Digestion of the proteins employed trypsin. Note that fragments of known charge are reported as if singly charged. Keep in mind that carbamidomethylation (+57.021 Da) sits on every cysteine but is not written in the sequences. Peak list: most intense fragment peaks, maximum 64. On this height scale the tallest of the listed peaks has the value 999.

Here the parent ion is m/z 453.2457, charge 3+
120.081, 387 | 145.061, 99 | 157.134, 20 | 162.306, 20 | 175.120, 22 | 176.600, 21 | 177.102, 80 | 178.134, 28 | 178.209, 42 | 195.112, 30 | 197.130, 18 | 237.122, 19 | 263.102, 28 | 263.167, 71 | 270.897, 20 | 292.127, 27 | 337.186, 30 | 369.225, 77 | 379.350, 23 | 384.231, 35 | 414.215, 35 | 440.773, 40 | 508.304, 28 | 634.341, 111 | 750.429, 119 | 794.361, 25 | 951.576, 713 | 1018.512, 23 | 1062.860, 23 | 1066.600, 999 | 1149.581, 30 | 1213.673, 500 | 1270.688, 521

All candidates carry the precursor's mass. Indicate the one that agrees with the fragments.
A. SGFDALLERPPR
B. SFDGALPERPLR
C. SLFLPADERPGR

A, peptide SGFDALLERPPR. Matched b and y ion counts: 11 for A, 5 for B and 2 for C.

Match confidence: 0.99
Assigned peaks:
175.120 y1 +R
369.225 y3 +PP
263.167 y4^2+ +R
384.231 y6^2+ +LE
440.773 y7^2+ +L
951.576 y8 +A
1066.600 y9 +D
1213.673 y10 +F
1270.688 y11 +G
145.061 b2 +SG
292.127 b3 +F
176.600 y3-NH3^2+
508.304 y4-NH3
750.429 y6-NH3
195.112 internal PP
263.102 internal FD
120.081 imm F